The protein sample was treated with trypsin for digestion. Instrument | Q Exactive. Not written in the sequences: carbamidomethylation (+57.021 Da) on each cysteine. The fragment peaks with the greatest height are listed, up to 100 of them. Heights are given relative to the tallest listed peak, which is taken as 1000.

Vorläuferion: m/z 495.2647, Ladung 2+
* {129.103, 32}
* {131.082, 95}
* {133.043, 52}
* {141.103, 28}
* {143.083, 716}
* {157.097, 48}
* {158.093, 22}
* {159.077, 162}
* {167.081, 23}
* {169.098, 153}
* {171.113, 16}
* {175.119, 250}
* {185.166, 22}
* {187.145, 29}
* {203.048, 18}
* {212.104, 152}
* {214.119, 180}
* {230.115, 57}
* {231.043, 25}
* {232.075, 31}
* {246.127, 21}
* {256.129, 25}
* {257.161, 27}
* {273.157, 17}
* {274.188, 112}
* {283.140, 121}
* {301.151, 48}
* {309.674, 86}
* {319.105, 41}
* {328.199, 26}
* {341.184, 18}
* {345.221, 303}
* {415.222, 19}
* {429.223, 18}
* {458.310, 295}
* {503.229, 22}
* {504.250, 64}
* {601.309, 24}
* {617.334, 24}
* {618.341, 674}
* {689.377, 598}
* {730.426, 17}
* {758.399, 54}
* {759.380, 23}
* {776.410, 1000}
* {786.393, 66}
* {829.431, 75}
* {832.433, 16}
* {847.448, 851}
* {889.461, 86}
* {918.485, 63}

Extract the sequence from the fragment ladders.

Taking the precursor at m/z 495.2647 with its charge of 2+, we get a neutral mass of 988.515 Da.

y series, read from the C-terminus, starting from water plus a proton (19.018):
y1 175.119: +156.101 = R
y2 274.188: +99.069 = V
y4 458.310: +184.122 = tentatively A + L/I, order unknown
y5 618.341: +160.031 = C(+57.02)
y6 689.377: +71.036 = A
y7 776.410: +87.033 = S
y8 847.448: +71.038 = A
y9 918.485: +71.037 = A
MH+ minus the last y ion: 71.04 = A

b series from the N-terminal end, starting value H+ (1.007):
b2 143.083: +142.076 = possibly A + A
b3 214.119: +71.036 = A
b4 301.151: +87.032 = S

These singly charged ions give only part of the sequence: AAASAC{184.122}VR.

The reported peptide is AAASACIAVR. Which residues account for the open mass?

184.122: IA, 184.121 by calculation
Whole peptide: calculated 988.512 Da, measured 988.515.

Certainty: 99%
Peaks accounted for:
ion	m/z
y1 +R	175.12
y2 +V	274.19
y4 +IA	458.31
y5 +C	618.34
y5²⁺	309.67
y6 +A	689.38
y7 +S	776.41
y8 +A	847.45
y9 +A	918.49
b2 +AA	143.08
b3 +A	214.12
b4 +S	301.15
y1-NH3	158.09
y2-NH3	257.16
y3-NH3	328.20
y5-NH3	601.31
y7-H2O	758.40
y7-NH3	759.38
y8-H2O	829.43
y8-H2O²⁺	415.22
b4-H2O	283.14
a4	273.16
int AS-CO	131.08
int AS	159.08
int AV	171.11
int AAS-H2O	212.10
int AAS	230.12
int AC	232.08
int SAC	319.11
immonium C(cam)	133.04